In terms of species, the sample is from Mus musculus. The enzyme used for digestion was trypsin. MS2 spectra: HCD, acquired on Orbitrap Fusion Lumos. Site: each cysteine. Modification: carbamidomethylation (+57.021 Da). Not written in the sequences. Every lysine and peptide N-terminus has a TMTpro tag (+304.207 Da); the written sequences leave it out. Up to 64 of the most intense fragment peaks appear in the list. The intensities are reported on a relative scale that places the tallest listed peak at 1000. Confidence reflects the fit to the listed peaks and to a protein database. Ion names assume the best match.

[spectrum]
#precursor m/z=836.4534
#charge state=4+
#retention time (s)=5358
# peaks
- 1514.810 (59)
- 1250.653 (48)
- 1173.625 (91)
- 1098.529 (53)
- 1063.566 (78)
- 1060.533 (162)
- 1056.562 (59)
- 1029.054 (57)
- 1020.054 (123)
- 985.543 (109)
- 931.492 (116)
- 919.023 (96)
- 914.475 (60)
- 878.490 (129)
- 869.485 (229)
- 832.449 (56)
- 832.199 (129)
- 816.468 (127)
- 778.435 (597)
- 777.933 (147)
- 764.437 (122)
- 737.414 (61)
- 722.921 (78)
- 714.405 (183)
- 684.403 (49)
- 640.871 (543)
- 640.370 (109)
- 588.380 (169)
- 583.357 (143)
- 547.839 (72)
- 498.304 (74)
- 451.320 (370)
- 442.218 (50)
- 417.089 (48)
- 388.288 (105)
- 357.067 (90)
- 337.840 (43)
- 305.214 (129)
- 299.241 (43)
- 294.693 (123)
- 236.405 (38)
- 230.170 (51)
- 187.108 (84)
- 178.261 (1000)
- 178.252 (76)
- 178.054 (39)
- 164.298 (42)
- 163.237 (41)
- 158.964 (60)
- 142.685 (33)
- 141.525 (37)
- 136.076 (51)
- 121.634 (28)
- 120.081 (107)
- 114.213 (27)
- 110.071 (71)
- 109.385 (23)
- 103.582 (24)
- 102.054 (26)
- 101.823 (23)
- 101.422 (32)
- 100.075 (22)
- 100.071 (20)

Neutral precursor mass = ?
Taking the proton mass 1.00728 off the m/z and then multiplying by 4 gives 3341.784 Da.

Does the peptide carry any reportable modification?
No, there is none to report.

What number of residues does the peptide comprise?
21 residues long.

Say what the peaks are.
451.32 → y_1+
588.38 → y_2+
294.69 → y_2++
816.47 → y_4+
931.49 → y_5+
1060.53 → y_6+
1173.63 → y_7+
498.30 → b_3++
547.84 → b_4++
583.36 → b_5++
640.87 → b_6++
714.41 → b_7++
778.44 → b_8++
878.49 → b_10++
985.54 → b_12++
1029.05 → b_13++
869.49 → b_10-H2O++
919.02 → b_11-H2O++
1020.05 → b_13-H2O++
832.20 → precursor-NH3++++
187.11 → int. SV
102.05 → imm(E)
110.07 → imm(H)
120.08 → imm(F)
305.21 → cleaved tag
832.45 → precursor-NH3++++ isotope

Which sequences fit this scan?
KEEVADFQLSVDSLLEDNNHK (firm, 99%)

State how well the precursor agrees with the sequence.
Theory gives m/z 836.4554; the error is then -2.4 ppm.

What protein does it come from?
Probable arginine--tRNA ligase, mitochondrial (Rars2, Q3U186), residues 36 to 56.